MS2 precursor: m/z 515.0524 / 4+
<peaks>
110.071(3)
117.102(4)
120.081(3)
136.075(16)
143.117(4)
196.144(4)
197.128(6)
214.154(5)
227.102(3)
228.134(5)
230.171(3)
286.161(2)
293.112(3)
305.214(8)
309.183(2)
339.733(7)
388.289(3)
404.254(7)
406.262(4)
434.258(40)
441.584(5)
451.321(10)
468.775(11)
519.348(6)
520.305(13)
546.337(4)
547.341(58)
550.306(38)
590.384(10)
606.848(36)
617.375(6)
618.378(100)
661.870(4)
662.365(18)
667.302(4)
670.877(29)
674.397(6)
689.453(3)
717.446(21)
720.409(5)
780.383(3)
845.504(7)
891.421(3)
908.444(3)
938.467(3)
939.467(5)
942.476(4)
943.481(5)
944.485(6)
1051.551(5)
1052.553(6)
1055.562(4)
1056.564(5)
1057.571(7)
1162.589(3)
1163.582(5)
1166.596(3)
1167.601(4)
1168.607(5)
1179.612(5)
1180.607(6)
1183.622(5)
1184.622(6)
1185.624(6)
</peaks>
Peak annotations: y1 +K[TMTpro] at 451.321, y3++ +AR at 339.733, y4++ +E at 404.254, y5++ +E at 468.775, y6++ +Y at 550.306, y7++ +I at 606.848, y8++ +Q at 670.877, y9++ +V at 720.409, b1 +[TMTpro]-E at 434.258, b2 +L at 547.341, b3 +A at 618.378, b4 +V at 717.446, b5 +Q at 845.504, y8-H2O++ at 661.870, y8-NH3++ at 662.365, a1 at 406.262, a2 at 519.348, a3 at 590.384, a4 at 689.453, int VQ at 228.134, int YE at 293.112, immonium Y at 136.075, cleaved tag at 305.214
Ranking:
#1 [TMTpro]-ELAVQIYEEARK[TMTpro]: 0.99
PTMs: a TMTpro tag on the N-terminus and a TMTpro tag on K12; Elemental formula: C80[13C]14H155N19[15N]4O27; Monoisotopic mass: 2056.1814 Da; Precursor mass error: -0.4 ppm; Explained intensity: 70%; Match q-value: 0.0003; Order not shown by the fragments: A10-R11

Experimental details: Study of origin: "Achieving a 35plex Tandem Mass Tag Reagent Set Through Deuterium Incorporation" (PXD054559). Sample: Homo sapiens. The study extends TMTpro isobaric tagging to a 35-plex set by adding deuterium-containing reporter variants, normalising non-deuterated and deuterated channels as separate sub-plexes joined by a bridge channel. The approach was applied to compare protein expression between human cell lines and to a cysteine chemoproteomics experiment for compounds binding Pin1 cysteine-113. Sample details: material: cells. Proteolysis: trypsin. Spectra were acquired by HCD fragmentation.